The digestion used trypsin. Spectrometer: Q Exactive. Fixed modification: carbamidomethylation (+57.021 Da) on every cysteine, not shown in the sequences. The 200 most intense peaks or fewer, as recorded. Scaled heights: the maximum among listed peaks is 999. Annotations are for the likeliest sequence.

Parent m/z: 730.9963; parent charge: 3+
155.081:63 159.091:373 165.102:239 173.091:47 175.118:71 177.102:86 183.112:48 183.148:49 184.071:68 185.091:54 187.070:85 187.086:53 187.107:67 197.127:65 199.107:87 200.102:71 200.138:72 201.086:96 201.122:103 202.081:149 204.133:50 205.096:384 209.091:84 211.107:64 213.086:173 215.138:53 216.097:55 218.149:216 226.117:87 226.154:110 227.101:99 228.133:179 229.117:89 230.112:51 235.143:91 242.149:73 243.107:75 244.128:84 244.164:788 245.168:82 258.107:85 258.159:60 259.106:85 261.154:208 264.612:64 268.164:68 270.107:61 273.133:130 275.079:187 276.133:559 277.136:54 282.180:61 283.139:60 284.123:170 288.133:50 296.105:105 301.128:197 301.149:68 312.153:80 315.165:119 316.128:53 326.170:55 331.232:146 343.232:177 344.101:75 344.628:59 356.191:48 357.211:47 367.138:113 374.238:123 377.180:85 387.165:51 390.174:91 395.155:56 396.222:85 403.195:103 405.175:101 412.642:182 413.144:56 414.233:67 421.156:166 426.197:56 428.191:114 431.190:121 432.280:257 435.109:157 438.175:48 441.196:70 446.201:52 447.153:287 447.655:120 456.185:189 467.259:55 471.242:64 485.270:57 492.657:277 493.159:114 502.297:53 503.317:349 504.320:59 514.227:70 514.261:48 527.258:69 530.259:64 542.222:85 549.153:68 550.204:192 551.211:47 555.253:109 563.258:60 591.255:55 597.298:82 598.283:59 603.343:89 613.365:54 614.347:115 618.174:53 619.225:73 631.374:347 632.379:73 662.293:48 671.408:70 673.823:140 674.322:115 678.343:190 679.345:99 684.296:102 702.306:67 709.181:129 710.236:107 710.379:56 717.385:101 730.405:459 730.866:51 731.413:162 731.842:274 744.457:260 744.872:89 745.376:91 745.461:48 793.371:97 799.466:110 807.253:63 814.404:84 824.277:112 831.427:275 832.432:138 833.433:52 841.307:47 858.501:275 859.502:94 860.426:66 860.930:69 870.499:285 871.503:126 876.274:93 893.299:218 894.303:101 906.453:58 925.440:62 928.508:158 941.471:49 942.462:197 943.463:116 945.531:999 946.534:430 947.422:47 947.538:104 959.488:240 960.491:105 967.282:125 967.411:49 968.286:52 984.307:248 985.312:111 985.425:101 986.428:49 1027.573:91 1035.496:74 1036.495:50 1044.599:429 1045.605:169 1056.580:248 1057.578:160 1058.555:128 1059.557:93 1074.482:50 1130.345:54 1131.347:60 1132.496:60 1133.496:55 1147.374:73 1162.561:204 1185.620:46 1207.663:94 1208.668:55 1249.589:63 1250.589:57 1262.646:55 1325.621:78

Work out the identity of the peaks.
y2-H2O = 200.14, y2-NH3 = 201.12, y2 = 218.15, b2-NH3 = 259.11, b2 = 276.13, b2 isotope = 277.14, internal-VSN-H2O = 283.14, internal-VSN = 301.15, internal-SNL = 315.17, y3 = 331.23, internal-NLQ = 356.19, internal-ATLA = 357.21, b3 = 390.17, internal-VSNL = 414.23, y4 = 432.28, internal-NCC = 435.11, y5 = 503.32, y5 isotope = 504.32, internal-NCCN = 549.15, b4 = 550.20, b4 isotope = 551.21, y6-H2O = 613.37, y6-NH3 = 614.35, y6 = 631.37, y6 isotope = 632.38, b5 = 710.24, y7 = 744.46, y7 isotope = 745.46, b6-NH3 = 807.25, b6 = 824.28, y8 = 858.50, y8 isotope = 859.50, y9-NH3 = 928.51, y9 = 945.53, y9 isotope = 946.53, y9 2nd isotope = 947.54, b7-NH3 = 967.28, b7-NH3 isotope = 968.29, b7 = 984.31, b7 isotope = 985.31, y10-NH3 = 1027.57, y10 = 1044.60, y10 isotope = 1045.61, b8-NH3 = 1130.35, b8-NH3 isotope = 1131.35, b8 = 1147.37, y11 = 1207.66, y11 isotope = 1208.67

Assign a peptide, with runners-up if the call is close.
FQNCCNCYVSNLQATLAK
Certainty: 99%
Further peaks fit a co-eluting peptide: EGTWVEPEGFVQNNTQLNK, charge 3, m/z 730.69; its peaks: b2 = 187.07, y2 = 261.15, y3 = 374.24, y4 = 502.30, y5 = 603.34, b6 = 702.31, y6 = 717.39, y7 = 831.43, y8 = 959.49, b9 = 985.43, y9 = 1058.56, b10 = 1132.50, y11 = 1262.65